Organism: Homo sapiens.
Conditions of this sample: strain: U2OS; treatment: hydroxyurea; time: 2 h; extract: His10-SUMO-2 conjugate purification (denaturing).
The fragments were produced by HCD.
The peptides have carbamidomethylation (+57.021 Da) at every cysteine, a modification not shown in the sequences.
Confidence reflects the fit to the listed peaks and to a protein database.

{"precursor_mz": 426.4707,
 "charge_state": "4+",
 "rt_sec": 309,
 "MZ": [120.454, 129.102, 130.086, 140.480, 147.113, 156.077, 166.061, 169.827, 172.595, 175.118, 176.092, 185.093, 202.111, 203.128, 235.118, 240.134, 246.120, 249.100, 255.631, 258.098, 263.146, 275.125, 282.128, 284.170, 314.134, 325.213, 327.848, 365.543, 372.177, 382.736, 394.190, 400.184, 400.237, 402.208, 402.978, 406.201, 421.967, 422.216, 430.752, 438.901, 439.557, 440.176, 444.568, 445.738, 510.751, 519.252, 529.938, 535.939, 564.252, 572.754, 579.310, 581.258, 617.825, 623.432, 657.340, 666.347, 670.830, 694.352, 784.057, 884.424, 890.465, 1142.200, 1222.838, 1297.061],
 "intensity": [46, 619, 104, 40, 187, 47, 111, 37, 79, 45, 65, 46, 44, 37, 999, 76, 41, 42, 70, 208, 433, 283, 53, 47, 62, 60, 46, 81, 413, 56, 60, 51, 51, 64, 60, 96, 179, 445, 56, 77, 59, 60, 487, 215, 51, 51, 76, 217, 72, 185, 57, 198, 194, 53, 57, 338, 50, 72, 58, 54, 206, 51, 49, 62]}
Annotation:
  129.102 y1-18
  130.086 y1-17
  147.113 y1
  185.093 int PS
  235.118 b2
  275.125 int HH
  284.170 y2
  314.134 int PSE
  372.177 b3
  402.208 y13^4+
  421.967 prec-18^4+
  422.216 prec-17^4+
  444.568 y11^3+
  445.738 y7^2+
  535.939 y13^3+
  581.258 y4
  617.825 y10^2+
  657.340 y11-18^2+
  666.347 y11^2+
  694.352 y5
  890.465 y7
Peptide call: PHHPSEKPVIHCHK - 99%
Modifications: only the fixed ones; Formula: C75H115N25O19S; Precursor error: +0.9 ppm; Explained intensity: 63%; Backbone bonds with an ion: 9 of 13; Protein: Actin-binding LIM protein 1 (ABLIM1, O14639)